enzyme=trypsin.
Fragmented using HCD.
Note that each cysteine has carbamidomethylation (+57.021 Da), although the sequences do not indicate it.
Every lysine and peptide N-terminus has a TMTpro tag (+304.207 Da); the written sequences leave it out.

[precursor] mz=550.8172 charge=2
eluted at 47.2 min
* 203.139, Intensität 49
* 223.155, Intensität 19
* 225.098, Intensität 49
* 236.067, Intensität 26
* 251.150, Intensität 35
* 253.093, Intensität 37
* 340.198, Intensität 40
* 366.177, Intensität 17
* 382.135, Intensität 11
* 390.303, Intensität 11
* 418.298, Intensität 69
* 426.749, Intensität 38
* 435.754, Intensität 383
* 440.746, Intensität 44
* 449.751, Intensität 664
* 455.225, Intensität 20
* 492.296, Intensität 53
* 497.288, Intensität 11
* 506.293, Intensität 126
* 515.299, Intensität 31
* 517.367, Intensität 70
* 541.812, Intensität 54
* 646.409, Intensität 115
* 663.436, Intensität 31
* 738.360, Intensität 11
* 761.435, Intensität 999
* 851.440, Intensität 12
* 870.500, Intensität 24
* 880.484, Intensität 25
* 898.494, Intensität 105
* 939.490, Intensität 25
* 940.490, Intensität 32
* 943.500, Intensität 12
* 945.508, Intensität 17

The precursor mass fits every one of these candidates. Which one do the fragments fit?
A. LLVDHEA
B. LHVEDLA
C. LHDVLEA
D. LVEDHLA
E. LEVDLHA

D (LVEDHLA). Matched b and y ions per candidate: 2 for A, 5 for B, 2 for C, 10 for D and 6 for E.

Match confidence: almost certain
Ions assigned:
203.14: y2
340.20: y3
455.23: y4
418.30: b1
517.37: b2
646.41: b3
761.44: b4
898.49: b5
449.75: b5 2+
506.29: b6 2+
880.48: b5-H2O
440.75: b5-H2O 2+
497.29: b6-H2O 2+
390.30: a1
870.50: a5
541.81: precursor-H2O 2+
223.16: int(HL-CO)
225.10: int(DH-CO)
251.15: int(HL)
253.09: int(DH)
366.18: int(DHL)
382.14: int(EDH)